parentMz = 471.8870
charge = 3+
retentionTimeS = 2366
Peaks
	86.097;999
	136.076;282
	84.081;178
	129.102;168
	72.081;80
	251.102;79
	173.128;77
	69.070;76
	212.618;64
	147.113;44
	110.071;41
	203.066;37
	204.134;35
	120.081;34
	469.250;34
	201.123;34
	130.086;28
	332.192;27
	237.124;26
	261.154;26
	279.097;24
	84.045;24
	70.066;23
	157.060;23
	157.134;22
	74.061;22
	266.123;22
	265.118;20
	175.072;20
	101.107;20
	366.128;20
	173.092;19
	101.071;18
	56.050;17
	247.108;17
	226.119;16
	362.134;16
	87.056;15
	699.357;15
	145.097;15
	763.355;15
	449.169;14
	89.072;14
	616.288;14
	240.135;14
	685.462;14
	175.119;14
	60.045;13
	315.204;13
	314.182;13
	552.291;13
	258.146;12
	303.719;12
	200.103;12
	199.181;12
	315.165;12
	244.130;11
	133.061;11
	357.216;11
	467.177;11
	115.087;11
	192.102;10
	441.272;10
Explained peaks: 147.113 -> y1 | 74.061 -> y1++ | 204.134 -> y2 | 332.192 -> y3 | 469.250 -> y4 | 616.288 -> y5 | 763.355 -> y6 | 201.123 -> b2 | 129.102 -> y1-H2O | 130.086 -> y1-NH3 | 314.182 -> y3-H2O | 315.165 -> y3-NH3 | 552.291 -> y5-CH4SO | 699.357 -> y6-CH4SO | 173.128 -> a2 | 145.097 -> internal TA-CO | 173.092 -> internal TA | 175.072 -> internal SD-CO | 203.066 -> internal SD | 237.124 -> internal YT-CO | 247.108 -> internal YT-H2O | 251.102 -> internal DY-CO | 265.118 -> internal YT | 266.123 -> internal HQ | 279.097 -> internal DY | 366.128 -> internal SDY | 467.177 -> internal SDYT | 60.045 -> immonium S | 84.045 -> immonium Q-NH3 | 84.081 -> immonium K-NH3 | 86.097 -> immonium L/I | 101.071 -> immonium Q | 101.107 -> immonium K | 110.071 -> immonium H | 120.081 -> immonium F | 136.076 -> immonium Y
ID: ISDYTAFM[+15.9949]HQGK
Chance of being right: 99%
Elemental formula: C62H92N16O20S; Mass error: -0.2 ppm; Matched intensity: 81%; Bonds covered: 7 of 11; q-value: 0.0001; Protein match: ATPase component (PstB) (FTRO_0013610, A0A3F3GZ30); Protein positions: 241-252; Taxon: Fructobacillus tropaeoli; Neutral mass: 1412.639 Da

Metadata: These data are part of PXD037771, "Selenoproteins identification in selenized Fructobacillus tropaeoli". The sample analysed here came from Fructobacillus tropaeoli. Sample details: strain: CRL 2034; material: cell-free extract; medium: MRSf; time: 24 h growth; extract: size-exclusion chromatography selenium peak fraction, trypsin digest. Protein digestion was performed with trypsin. For these measurements the instrument was Q Exactive HF and fragmentation was done by HCD.